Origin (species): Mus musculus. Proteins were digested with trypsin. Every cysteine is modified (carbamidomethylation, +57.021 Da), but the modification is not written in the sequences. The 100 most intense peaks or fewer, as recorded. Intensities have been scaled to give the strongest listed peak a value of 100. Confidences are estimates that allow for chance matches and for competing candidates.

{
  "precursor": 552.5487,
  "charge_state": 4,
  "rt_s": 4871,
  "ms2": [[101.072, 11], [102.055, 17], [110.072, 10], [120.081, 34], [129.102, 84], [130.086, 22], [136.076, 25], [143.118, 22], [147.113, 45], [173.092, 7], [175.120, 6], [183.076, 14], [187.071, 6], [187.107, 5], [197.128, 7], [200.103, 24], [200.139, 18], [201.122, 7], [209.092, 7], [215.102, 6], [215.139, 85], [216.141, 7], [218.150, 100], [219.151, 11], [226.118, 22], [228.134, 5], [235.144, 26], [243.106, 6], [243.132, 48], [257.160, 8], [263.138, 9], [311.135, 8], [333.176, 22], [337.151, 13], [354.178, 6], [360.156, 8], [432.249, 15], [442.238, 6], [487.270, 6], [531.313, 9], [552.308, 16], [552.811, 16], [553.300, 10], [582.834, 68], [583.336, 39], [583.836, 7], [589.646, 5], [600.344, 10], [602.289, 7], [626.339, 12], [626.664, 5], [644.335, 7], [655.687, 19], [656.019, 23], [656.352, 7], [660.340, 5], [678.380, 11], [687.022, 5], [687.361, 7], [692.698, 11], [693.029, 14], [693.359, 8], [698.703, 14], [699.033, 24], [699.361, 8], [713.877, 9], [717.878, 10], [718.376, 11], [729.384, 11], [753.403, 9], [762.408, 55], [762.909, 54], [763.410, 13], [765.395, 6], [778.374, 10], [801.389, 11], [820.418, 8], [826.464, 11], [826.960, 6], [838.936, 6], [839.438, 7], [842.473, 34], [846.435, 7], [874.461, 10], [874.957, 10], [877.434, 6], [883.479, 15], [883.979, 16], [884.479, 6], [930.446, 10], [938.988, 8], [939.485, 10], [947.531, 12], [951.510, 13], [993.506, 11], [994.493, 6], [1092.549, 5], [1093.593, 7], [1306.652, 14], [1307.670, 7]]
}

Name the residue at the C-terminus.
It is lysine (K).

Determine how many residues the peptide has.
Residues: 20.

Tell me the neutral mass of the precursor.
By the relation M = (m/z − 1.00728) × 4, M is 2206.166 Da.

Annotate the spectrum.
y1 +K	147.11
y2 +A	218.15
y3 +D	333.18
y4 +V	432.25
y5 +V	531.31
y6 +F	678.38
y9 +SSV	951.51
y11²⁺ +AK[Methyl]	582.83
y13²⁺ +FD	713.88
y14²⁺ +P	762.41
y15²⁺ +K	826.46
y16²⁺ +N	883.48
y18³⁺ +AQ	655.69
y19³⁺ +E	698.70
b2 +IE	243.13
b4 +AQ	442.24
b14²⁺	765.40
b15²⁺ +F	838.94
y1-H2O	129.10
y1-NH3	130.09
y2-H2O	200.14
y2-NH3	201.12
y14-H2O²⁺	753.40
y16-H2O²⁺	874.46
y17-NH3²⁺	938.99
a2	215.14
internal DA	187.07
internal SV	187.11
internal AQ	200.10
internal VD	215.10
internal PFD	360.16
internal NKPF	487.27
Imm-Q	101.07
Imm-E	102.06
Imm-F	120.08
a2 iso1	216.14
y2 iso1	219.15
y11²⁺ iso1	583.34
y11²⁺ iso2	583.84
y18³⁺ iso1	656.02
y18³⁺ iso2	656.35
y19³⁺ iso1	699.03
y19³⁺ iso2	699.36
y14²⁺ iso1	762.91
y14²⁺ iso2	763.41
y15²⁺ iso1	826.96
b15²⁺ iso1	839.44
y16-H2O²⁺ iso1	874.96
y16²⁺ iso1	883.98
y16²⁺ iso2	884.48
y17-NH3²⁺ iso1	939.49

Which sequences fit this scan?
IEAQNKPFDAK[Methyl]SSVFVVDAK (highly likely)

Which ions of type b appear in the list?
b2, b4, b14 and b15.